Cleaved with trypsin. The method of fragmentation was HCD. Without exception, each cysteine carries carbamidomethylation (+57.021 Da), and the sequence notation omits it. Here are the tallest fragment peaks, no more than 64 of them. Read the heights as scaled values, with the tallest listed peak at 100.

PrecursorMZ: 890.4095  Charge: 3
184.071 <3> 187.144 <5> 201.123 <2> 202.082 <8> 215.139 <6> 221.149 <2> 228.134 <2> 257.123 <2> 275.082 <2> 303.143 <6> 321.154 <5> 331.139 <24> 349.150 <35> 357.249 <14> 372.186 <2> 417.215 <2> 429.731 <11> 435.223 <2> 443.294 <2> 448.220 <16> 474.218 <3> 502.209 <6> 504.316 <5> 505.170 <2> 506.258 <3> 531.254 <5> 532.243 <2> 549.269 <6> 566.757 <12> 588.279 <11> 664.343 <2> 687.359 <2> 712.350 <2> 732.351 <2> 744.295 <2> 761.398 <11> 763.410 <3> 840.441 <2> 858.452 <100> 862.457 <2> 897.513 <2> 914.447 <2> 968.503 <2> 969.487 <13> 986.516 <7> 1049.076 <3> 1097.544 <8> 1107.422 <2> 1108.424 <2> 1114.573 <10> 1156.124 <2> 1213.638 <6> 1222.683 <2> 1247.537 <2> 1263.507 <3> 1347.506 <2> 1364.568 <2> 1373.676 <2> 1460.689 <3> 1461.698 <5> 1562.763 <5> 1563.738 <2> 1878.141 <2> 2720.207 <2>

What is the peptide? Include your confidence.
[Carbamyl]-ASFVTGVNCETSCVQQPPCFPLK - secure

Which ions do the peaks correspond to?
* 184.071 = b2-H2O+
* 201.123 = VT internal
* 202.082 = b2+
* 228.134 = VQ internal
* 257.123 = QQ internal
* 275.082 = NC internal
* 321.154 = a3+
* 331.139 = b3-H2O+
* 349.150 = b3+
* 357.249 = y3+
* 372.186 = TGVN internal
* 429.731 = y7++
* 435.223 = SFVT internal
* 448.220 = b4+
* 502.209 = PPCF internal
* 504.316 = y4+
* 505.170 = NCET internal
* 531.254 = b5-H2O+
* 549.269 = b5+
* 588.279 = b6-H2O+
* 664.343 = y5+
* 712.350 = PPCFPL internal
* 761.398 = y6+
* 858.452 = y7+
* 969.487 = y8-NH3+
* 986.516 = y8+
* 1097.544 = y9-NH3+
* 1114.573 = y9+
* 1213.638 = y10+
* 1373.676 = y11+
* 1460.689 = y12+

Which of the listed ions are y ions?
y3, y4, y5, y6, y7, y8, y9, y10, y11 and y12.

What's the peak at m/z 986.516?
Identity of m/z 986.516: y8+ - the last 8 residues (QPPCFPLK), charge 1+.

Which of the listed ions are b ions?
b2, b3, b4 and b5.

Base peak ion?
mz=858.452; ion=y7+; description=the last 7 residues (PPCFPLK), charge 1+